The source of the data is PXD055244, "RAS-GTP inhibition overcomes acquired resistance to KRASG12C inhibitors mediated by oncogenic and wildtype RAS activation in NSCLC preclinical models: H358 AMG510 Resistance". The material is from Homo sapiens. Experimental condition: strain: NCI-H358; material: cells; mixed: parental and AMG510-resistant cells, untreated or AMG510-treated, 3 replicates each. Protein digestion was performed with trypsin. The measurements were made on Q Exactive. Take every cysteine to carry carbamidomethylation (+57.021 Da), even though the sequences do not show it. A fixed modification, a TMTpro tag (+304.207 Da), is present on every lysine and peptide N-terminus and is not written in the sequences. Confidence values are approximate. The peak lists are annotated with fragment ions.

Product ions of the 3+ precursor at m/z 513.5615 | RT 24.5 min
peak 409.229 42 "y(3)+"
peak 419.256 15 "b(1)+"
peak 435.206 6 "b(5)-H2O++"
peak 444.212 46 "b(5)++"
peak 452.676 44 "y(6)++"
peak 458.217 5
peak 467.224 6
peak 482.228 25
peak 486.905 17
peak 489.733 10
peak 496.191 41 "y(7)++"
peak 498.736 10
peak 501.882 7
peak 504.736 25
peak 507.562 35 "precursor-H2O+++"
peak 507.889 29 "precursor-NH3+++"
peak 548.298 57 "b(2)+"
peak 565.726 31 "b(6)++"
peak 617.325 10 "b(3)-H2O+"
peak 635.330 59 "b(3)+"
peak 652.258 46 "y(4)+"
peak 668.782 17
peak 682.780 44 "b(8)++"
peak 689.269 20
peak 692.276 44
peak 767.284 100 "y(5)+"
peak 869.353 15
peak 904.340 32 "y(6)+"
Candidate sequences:
#1 NESHDY(ph)PHR	99%
Modifications: phosphorylation on Y6
Bonds covered: 7 of 8
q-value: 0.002
Protein match: Tyrosine-protein phosphatase non-receptor type 2 (PTPN2, P17706)
Residues: 27-35
Protein's organism: Homo sapiens
Neutral mass: 1537.663 Da